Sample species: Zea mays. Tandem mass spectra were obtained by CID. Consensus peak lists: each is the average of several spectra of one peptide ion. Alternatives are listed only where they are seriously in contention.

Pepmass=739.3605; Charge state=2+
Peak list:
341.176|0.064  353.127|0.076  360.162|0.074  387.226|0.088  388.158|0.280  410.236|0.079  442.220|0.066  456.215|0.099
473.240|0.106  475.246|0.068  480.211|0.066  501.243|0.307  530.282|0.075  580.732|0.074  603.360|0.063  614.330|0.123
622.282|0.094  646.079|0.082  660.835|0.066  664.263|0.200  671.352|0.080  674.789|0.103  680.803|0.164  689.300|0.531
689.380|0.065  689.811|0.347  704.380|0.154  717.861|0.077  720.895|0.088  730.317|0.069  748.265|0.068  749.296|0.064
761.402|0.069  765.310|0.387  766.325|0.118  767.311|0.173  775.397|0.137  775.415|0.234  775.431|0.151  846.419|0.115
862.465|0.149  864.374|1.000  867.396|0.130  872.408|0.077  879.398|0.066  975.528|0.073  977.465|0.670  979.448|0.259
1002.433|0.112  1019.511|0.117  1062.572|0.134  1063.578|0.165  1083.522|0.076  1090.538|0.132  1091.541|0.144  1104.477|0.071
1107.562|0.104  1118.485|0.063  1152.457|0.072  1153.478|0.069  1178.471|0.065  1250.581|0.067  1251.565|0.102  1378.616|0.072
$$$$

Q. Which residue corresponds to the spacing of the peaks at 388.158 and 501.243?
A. The spacing of 113.085 matches leucine or isoleucine (L/I), whose residue mass is 113.084.

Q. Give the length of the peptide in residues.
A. The peptide has 12 residues.

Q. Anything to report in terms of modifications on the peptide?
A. Affirmative: carbamidomethylation on C3.

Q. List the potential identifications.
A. LNC[Carbamidomethyl]LLVTNDEMR 99%

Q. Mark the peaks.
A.
360.16 → a3
388.16 → b3
501.24 → b4
614.33 → b5
664.26 → y5
748.27 → y6-NH3
765.31 → y6
766.33 → y6 M+1
864.37 → y7
977.47 → y8
1090.54 → y9
1091.54 → y9 M+1
1250.58 → y10
1251.57 → y10 M+1

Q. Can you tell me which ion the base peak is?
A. At m/z 864.374 the ion is y7, which denotes the last 7 residues (VTNDEMR), charge 1+.